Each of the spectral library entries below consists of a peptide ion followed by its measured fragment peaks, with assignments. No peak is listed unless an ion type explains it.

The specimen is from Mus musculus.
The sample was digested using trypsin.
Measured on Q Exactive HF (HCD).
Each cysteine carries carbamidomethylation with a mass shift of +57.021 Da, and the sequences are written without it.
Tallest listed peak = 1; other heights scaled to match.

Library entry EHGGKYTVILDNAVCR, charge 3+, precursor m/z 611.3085
136.076=0.220 (imm. Y)
173.128=0.130 (int(TV-CO))
175.119=0.200 (y1+)
185.165=0.354 (int(VI-CO))
201.123=0.090 (int(TV))
213.159=0.134 (int(VI))
249.098=0.299 (b2-H2O+)
267.108=0.260 (b2+)
318.123=0.085 (y2-NH3+)
335.148=0.122 (y2+)
427.714=0.157 (b8-H2O++)
434.220=0.195 (y3+)
505.253=0.202 (y4+)
602.273=0.092 (y5-NH3+)
619.296=0.553 (y5+)
654.296=0.086 (b6-H2O+)
734.324=1.000 (y6+)
755.346=0.117 (b7-H2O+)
830.381=0.141 (y7-NH3+)
847.408=0.992 (y7+)
854.418=0.248 (b8-H2O+)
872.424=0.077 (b8+)
960.491=0.498 (y8+)
985.506=0.077 (b9+)
1059.555=0.101 (y9+)
How sure: 99%